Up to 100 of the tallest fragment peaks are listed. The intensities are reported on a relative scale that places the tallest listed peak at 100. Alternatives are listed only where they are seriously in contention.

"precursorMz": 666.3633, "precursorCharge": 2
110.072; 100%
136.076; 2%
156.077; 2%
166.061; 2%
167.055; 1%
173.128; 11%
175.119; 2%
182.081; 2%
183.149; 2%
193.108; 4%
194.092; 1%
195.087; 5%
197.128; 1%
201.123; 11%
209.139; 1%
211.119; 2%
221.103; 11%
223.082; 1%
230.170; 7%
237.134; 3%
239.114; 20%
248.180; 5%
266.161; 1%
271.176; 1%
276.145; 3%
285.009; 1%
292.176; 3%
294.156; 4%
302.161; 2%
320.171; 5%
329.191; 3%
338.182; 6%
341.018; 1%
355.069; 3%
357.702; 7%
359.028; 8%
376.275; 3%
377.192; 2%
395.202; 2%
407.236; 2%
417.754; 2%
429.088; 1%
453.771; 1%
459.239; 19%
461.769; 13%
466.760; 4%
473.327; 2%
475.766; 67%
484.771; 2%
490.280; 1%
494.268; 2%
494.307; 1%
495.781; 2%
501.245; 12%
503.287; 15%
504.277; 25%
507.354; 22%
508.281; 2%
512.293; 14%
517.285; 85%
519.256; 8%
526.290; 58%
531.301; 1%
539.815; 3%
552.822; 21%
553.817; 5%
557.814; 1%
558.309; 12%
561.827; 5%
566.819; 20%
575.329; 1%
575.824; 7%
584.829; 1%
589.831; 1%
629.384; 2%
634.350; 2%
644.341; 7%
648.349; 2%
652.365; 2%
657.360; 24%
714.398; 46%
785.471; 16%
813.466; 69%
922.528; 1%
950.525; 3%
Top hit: (tmt)-GGDVVGVHTVY - 99%
Modifications: a TMT 6/10/11-plex tag on the N-terminus; Error: +2.7 ppm; Share of listed intensity explained: 74%; Source protein: 4-hydroxy-tetrahydrodipicolinate reductase (dapB, A0ABX6NEU1); Protein positions: 203-213; Precursor neutral mass: 1330.712 Da; Order not fixed by the main ion series: G1-D3, V5-G6
Annotation:
110.072	imm H
517.285	b9-H2O^2
813.466	b7
475.766	b8^2
526.290	b9^2
714.398	b6
657.360	parent-H2O^2
239.114	int. HT
566.819	b10-H2O^2
459.239	b3
785.471	a7
558.309	b4
501.245	y4-H2O
201.123	int. TV
173.128	int. TV-CO
221.103	int. HT-H2O
519.256	y4
575.824	b10^2
230.170	cleaved tag
338.182	int. VHT
320.171	int. VHT-H2O
466.760	b8-H2O^2
294.156	int. GVH
950.525	b8
237.134	int. VH
182.081	y1
211.119	int. HT-CO
136.076	imm Y
395.202	int. GVHT
922.528	a8
209.139	int. VH-CO

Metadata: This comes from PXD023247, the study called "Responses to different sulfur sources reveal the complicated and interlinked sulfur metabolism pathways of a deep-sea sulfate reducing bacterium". Origin (species): Oceanidesulfovibrio marinus. Conditions of this sample: run type: fraction series; strain: CS1; material: cells. Proteolysis: trypsin. Instrument: Q Exactive Plus; fragmentation: HCD.